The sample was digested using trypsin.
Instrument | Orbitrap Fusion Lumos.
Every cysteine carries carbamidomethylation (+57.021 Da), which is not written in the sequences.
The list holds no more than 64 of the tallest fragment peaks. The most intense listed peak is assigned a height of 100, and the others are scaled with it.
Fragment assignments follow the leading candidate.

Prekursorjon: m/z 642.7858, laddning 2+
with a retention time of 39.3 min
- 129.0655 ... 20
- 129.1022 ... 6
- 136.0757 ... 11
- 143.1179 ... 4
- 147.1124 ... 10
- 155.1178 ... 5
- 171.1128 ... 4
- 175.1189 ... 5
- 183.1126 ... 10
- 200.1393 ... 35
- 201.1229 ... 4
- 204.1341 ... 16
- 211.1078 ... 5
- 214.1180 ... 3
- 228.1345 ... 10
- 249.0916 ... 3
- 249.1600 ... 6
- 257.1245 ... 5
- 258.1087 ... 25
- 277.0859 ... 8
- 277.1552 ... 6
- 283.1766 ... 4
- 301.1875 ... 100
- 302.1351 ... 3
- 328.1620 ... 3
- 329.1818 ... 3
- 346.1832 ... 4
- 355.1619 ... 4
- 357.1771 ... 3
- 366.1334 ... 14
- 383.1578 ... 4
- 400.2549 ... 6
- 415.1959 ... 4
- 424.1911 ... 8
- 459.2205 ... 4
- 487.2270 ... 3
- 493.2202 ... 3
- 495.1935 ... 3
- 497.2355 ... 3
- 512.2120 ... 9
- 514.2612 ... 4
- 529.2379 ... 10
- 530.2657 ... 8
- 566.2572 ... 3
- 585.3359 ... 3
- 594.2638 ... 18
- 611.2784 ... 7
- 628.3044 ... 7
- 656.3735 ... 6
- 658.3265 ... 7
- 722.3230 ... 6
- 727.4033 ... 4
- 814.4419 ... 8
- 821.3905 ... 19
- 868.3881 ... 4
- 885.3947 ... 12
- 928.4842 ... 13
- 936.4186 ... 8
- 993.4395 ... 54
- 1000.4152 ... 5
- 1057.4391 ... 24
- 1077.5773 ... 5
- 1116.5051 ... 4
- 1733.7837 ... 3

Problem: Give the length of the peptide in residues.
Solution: 11 amino acid residues.

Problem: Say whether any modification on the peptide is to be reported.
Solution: Yes, the peptide carries oxidation on M8.

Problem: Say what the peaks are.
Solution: 175.1189 y1 +R | 346.1832 y3 +GN | 493.2202 y4 +M[Oxidation] | 594.2638 y5 +T | 722.3230 y6 +Q | 885.3947 y7 +Y | 1000.4152 y8 +D | 1057.4391 y9 +G | 228.1345 b2 +NL | 530.2657 y5-CH4SO | 658.3265 y6-CH4SO | 821.3905 y7-CH4SO | 936.4186 y8-CH4SO | 993.4395 y9-CH4SO | 211.1078 b2-NH3 | 383.1578 b4-NH3 | 200.1393 a2 | 136.0757 Y immonium

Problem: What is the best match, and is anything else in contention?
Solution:
1. NLGDYQTM[Oxidation]GNR (0.99)

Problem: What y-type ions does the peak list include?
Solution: y1, y3, y4, y5, y6, y7, y8 and y9.

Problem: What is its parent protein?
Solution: Uncharacterized protein (g.34408, A0A1B6EMC8, Cuerna arida), residues 298 to 308 (not unique: other genes encoding it, 1).